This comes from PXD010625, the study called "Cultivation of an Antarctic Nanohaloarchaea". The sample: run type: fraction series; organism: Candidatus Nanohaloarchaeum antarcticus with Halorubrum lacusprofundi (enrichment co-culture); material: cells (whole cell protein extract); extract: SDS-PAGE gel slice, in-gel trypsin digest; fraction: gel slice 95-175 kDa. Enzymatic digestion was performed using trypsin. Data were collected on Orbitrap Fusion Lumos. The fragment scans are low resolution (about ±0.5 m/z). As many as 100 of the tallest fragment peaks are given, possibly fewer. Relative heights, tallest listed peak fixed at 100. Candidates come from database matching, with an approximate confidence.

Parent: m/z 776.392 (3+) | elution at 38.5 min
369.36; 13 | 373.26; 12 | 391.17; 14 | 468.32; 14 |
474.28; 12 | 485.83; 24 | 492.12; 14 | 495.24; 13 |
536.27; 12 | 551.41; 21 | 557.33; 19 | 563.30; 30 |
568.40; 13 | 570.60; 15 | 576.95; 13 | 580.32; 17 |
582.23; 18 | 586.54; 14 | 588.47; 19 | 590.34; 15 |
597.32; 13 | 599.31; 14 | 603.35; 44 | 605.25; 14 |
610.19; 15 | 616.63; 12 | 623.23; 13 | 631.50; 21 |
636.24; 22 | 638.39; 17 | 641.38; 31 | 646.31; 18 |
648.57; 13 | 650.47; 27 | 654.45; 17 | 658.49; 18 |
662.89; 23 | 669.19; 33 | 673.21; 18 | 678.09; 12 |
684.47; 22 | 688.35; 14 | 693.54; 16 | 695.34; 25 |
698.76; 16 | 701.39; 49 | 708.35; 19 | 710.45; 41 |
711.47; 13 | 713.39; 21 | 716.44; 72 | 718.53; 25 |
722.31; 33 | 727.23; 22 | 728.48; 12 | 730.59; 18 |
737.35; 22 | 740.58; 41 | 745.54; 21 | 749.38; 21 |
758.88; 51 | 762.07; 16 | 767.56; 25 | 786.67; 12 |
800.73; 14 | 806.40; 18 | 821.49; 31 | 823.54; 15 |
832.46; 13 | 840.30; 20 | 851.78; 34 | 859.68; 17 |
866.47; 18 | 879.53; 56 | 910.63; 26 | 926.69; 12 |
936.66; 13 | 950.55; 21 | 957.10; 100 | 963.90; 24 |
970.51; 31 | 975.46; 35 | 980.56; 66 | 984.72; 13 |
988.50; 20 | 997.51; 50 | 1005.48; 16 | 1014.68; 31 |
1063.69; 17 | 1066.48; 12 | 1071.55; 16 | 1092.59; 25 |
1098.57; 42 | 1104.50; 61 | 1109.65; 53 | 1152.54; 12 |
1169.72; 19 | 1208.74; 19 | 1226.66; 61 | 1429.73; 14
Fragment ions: [(391.17, "y3 +DEK"), (563.30, "y5 +AT"), (710.45, "y6 +F"), (823.54, "y7 +I"), (910.63, "y8 +S"), (997.51, "y9 +S"), (1098.57, "y10 +T"), (1169.72, "y11 +A"), (1226.66, "y12 +G"), (373.26, "b3 +(+57.02)-TTI"), (474.28, "b4 +T"), (701.39, "b6 +NL"), (988.50, "b9 +GTE"), (806.40, "y7-NH3"), (970.51, "b9-H2O"), (711.47, "y6 13C")]
Top hit: (+57.02)-TTITNLGTELGATSSIFATDEK 70% or none of these 30%
Observed mass: 2326.154 Da